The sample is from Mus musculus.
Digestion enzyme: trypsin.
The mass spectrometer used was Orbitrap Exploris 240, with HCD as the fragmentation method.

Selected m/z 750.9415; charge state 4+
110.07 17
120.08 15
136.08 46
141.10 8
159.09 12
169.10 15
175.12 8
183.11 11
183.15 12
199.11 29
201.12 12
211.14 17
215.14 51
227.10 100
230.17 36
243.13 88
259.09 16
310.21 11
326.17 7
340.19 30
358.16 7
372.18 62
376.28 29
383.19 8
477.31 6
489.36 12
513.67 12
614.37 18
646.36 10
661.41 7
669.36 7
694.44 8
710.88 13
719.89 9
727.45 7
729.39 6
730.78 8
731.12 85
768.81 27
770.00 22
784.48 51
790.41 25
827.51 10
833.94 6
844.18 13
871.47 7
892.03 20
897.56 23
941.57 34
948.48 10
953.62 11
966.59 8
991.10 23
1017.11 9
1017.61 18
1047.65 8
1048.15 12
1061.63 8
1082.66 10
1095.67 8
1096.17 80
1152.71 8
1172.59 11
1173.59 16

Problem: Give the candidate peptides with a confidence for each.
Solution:
#1 IEEVPELPLVVEDK(tmt)VEGYK(tmt)K(tmt) 0.99

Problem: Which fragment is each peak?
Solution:
immonium Y: 136.08
internal LP-28: 183.15
internal PE-28: 199.11
internal LP: 211.14
a2: 215.14
internal PE: 227.10
intact tag: 230.17
b2: 243.13
internal EE: 259.09
internal PLV: 310.21
internal EVP: 326.17
internal PEL: 340.19
internal EEV: 358.16
b3: 372.18
y1: 376.28
y4^2: 477.31
y7^3: 513.67
y13^3: 731.12
y14^3: 768.81
y7^2: 770.00
y8^2: 827.51
y16^3: 844.18
y9^2: 892.03
y10^2: 941.57
y4: 953.62
y11^2: 991.10
y12^2: 1047.65
y12^2 iso1: 1048.15
y5: 1082.66
y13^2: 1096.17
y14^2: 1152.71

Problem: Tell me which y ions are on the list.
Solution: y1, y4, y5, y7, y8, y9, y10, y11, y12, y13, y14 and y16.

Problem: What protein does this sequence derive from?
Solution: Large ribosomal subunit protein uL4 (Rpl4, Q9D8E6), residues 144 to 163.

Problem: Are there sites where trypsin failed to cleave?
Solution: 2, on the C-terminal side of K14 and K19.

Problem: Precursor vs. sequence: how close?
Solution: m/z calculated: 750.9424. Resulting error: -1.1 ppm.